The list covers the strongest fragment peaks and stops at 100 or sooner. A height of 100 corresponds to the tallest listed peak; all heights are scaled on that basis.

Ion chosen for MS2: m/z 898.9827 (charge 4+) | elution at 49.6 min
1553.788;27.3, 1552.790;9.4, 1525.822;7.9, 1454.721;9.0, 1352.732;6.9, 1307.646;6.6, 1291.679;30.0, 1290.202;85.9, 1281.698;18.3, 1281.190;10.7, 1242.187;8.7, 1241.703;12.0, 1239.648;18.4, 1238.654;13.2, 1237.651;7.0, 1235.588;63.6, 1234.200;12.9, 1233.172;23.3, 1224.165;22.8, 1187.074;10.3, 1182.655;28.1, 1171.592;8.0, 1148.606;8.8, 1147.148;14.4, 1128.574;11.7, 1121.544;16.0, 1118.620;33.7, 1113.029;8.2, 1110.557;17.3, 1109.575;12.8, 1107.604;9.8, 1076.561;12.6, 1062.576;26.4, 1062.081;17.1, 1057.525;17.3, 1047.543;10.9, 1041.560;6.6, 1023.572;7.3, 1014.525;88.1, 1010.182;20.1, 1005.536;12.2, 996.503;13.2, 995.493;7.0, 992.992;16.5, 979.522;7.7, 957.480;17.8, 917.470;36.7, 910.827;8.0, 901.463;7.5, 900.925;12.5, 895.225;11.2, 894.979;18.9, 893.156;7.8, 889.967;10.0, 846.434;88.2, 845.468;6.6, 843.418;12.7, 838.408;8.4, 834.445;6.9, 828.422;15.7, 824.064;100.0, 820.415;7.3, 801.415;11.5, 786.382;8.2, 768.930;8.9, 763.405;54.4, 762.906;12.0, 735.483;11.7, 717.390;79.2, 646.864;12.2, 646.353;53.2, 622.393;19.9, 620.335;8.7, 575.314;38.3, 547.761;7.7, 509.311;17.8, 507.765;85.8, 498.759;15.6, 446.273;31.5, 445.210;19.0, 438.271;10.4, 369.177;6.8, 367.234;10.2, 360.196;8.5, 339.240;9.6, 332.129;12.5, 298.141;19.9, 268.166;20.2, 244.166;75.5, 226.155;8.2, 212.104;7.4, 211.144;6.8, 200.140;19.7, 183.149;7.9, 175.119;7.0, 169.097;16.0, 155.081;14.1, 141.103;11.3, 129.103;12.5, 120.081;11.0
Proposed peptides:
  GPIVAAILEKDNAVEDFRALIGATNPAEAAEGTIR (confidence 99%)
Elemental formula: C157H258N44O52; Monoisotopic mass: 3591.8897 Da; Explained intensity: 54%; Bonds covered: 22 of 34; Protein: Nucleoside diphosphate kinase (ndk, F0RH61); Order not fixed by the main ion series: G1-P2, E9-A13, V14-D16, F17-A19, G22-A23, G32-I34
Fragment matches:
120.081 imm. F
141.103 int. PA-CO
155.081 b2+
169.097 int. PA
175.119 y1+
183.149 int. PI-CO
211.144 int. PI
212.104 int. NP
268.166 b3+
298.141 int. PAE
339.240 a4+
367.234 b4+
369.177 int. PAEA
438.271 b5+
446.273 y4+
498.759 y10-H2O++
507.765 y10++
509.311 b6+
575.314 y5+
622.393 b7+
646.353 y6+
646.864 b13++
717.390 y7+
735.483 b8+
828.422 y8-H2O+
846.434 y8+
917.470 y9+
979.522 y19++
996.503 y10-H2O+
1005.536 b19++
1014.525 y10+
1062.081 b20++
1062.576 b20++ M+1
1110.557 y11-H2O+
1118.620 b21++
1128.574 y11+
1182.655 b23++
1224.165 b24-H2O++
1233.172 b24++
1281.190 b25-H2O++
1281.698 b25-NH3++
1290.202 b25++

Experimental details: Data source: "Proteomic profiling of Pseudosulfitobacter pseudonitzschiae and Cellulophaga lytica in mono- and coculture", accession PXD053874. The study's record names Cellulophaga lytica and Pseudosulfitobacter pseudonitzschiae. Sample details: material: cells from agar colonies; medium: RMAR agar (1.2% agar). Proteolysis was carried out with trypsin. The fragmentation method was HCD, and the measurements were made on Orbitrap Exploris 480.